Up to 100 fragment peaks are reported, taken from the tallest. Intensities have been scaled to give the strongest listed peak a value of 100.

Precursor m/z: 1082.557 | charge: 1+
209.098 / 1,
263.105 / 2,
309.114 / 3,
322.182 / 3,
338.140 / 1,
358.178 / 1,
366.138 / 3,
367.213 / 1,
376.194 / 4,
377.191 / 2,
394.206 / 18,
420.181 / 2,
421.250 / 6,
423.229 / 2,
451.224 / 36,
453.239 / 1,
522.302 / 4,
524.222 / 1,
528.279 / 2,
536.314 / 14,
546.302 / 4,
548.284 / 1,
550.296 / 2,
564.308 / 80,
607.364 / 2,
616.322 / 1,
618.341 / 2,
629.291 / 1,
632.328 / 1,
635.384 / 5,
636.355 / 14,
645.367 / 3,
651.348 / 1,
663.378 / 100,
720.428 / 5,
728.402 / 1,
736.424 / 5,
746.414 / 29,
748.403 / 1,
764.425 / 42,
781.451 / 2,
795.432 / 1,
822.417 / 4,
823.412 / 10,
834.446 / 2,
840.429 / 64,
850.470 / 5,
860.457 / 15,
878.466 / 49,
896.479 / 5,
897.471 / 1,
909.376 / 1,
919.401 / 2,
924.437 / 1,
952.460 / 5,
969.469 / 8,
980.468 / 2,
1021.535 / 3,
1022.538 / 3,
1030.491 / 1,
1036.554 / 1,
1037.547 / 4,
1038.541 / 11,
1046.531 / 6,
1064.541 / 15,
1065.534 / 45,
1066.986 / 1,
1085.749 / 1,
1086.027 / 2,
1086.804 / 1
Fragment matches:
m/z 420.18: y3
m/z 421.25: internal HGII
m/z 522.30: a5
m/z 550.30: b5
m/z 635.38: a6
m/z 645.37: b6-H2O
m/z 663.38: b6
m/z 736.42: a7
m/z 746.41: b7-H2O
m/z 764.43: b7
m/z 822.42: y7-H2O
m/z 840.43: y7
m/z 850.47: a8
m/z 860.46: b8-H2O
m/z 878.47: b8
m/z 969.47: y8
m/z 1064.54: p-H2O
m/z 1065.53: p-NH3
Suggested sequence: IEHGIITNW (0.99)
Theoretical neutral mass: 1081.5556 Da | Bonds covered: 6 of 8 | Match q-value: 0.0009 | Residues whose order the peaks leave open: H3-I5

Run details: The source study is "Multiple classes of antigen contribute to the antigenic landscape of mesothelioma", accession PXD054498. Source species: Homo sapiens. Sample details: material: pleural effusion cells; clinical group: epithelioid malignant pleural mesothelioma; extract: HLA class I peptides (W6/32 immunoprecipitation). Digestion enzyme: none used. Mass spectrometer used: Bruker Daltonics timsTOF series.